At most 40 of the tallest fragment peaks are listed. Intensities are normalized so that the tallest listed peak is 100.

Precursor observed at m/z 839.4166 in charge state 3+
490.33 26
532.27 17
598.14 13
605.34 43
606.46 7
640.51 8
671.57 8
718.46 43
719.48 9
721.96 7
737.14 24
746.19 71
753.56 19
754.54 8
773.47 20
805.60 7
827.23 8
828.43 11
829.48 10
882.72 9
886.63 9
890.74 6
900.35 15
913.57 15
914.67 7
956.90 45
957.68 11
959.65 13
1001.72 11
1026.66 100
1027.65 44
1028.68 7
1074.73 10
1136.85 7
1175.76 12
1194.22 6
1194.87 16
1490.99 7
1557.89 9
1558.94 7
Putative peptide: APSGVDLIC[+57.0215]IPAFTDIQIDGEER
Confidence in the match: 0.99
Modified residues: carbamidomethylation on C9; Chemical formula: C109H174N28O38S; Precursor error: +0.6 ppm; Cleavages seen: 11 of 22; Source protein: Stage V sporulation protein S (spoVS, P45693); Protein positions: 54-76; Taxon: Bacillus subtilis; Order not fixed by the main ion series: A1-L7, P11-A12, I16-Q17, G20-R23
Explained peaks: y4 at 490.33, b12^2+ at 598.14, y5 at 605.34, y5 isotope at 606.46, b7 at 640.51, b13^2+ at 671.57, y6 at 718.46, y6 isotope at 719.48, b14^2+ at 721.96, y13-H2O^2+ at 737.14, y13^2+ at 746.19, b8 at 753.56, b8 isotope at 754.54, b16-H2O^2+ at 827.23, y7-H2O at 828.43, y15^2+ at 882.72, b17^2+ at 900.35, b9 at 913.57, b9 isotope at 914.67, b18^2+ at 956.90, y8 at 959.65, b10 at 1026.66, b10 isotope at 1027.65, y9 at 1074.73, y10 at 1175.76, b12 at 1194.87, y13 at 1490.99, b15 at 1557.89, b15 isotope at 1558.94

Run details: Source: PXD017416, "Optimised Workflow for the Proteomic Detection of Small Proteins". The sample analysed here came from Bacillus subtilis subsp. subtilis str. 168. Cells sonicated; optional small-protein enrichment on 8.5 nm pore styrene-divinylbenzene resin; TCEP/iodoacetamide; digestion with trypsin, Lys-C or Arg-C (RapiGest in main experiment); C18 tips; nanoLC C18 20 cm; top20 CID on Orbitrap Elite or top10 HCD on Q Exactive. Enzyme: trypsin. How were the ions fragmented? By CID. Fragments were measured at unit resolution, so match them within 0.5 m/z.